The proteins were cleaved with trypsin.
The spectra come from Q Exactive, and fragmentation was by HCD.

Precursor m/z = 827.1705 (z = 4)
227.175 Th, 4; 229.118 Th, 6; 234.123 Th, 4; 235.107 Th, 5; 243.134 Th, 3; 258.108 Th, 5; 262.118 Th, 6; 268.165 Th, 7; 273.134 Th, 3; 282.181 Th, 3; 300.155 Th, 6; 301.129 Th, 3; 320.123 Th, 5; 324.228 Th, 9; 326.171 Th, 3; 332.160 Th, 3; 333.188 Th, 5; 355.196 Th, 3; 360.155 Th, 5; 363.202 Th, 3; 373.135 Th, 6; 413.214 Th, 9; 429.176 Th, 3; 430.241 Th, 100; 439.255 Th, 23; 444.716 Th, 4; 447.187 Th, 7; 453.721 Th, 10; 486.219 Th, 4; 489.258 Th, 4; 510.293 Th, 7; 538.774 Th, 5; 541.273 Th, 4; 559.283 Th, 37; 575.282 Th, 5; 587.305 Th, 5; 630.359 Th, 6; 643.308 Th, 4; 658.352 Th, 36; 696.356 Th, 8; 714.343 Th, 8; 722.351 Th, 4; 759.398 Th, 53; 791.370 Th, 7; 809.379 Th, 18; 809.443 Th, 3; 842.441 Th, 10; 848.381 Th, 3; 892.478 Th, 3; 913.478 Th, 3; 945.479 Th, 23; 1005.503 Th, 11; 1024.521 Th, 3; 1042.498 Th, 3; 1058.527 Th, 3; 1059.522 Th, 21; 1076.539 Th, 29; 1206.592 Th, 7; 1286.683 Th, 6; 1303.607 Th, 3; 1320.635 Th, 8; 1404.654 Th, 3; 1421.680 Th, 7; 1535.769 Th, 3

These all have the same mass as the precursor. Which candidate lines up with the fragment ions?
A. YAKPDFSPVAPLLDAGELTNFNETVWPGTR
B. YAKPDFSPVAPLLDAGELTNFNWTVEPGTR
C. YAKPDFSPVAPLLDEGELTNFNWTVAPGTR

Candidate B. b and y ions with a match: 19 for A, 22 for B and 14 for C.

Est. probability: 0.99
Ion assignments: [(333.188, "y(3)"), (430.241, "y(4)"), (559.283, "y(5)"), (658.352, "y(6)"), (759.398, "y(7)"), (945.479, "y(8)"), (1059.522, "y(9)"), (1206.592, "y(10)"), (1320.635, "y(11)"), (1421.680, "y(12)"), (1024.521, "y(28)+++"), (235.107, "b(2)"), (363.202, "b(3)"), (575.282, "b(5)"), (722.351, "b(6)"), (809.379, "b(7)"), (453.721, "b(8)++"), (1005.503, "b(9)"), (1076.539, "b(10)"), (538.774, "b(10)++"), (587.305, "b(11)++"), (1286.683, "b(12)"), (413.214, "y(4)-NH3"), (541.273, "y(5)-H2O"), (1042.498, "y(9)-NH3"), (1303.607, "y(11)-NH3"), (1404.654, "y(12)-NH3"), (791.370, "b(7)-H2O"), (444.716, "b(8)-H2O++"), (1058.527, "b(10)-H2O"), (227.175, "LL internal"), (229.118, "LD internal"), (234.123, "NF-CO internal"), (243.134, "EL internal"), (258.108, "AGE internal"), (262.118, "NF internal"), (268.165, "PVA internal"), (273.134, "NW-CO internal"), (282.181, "APL internal"), (300.155, "LDA internal"), (301.129, "NW internal"), (324.228, "PLL internal"), (326.171, "VEP internal"), (332.160, "FSP internal"), (355.196, "SPVA internal"), (360.155, "PDF internal"), (373.135, "DAGE internal"), (439.255, "PLLD internal"), (447.187, "PDFS internal"), (510.293, "PLLDA internal"), (643.308, "PDFSPV internal")]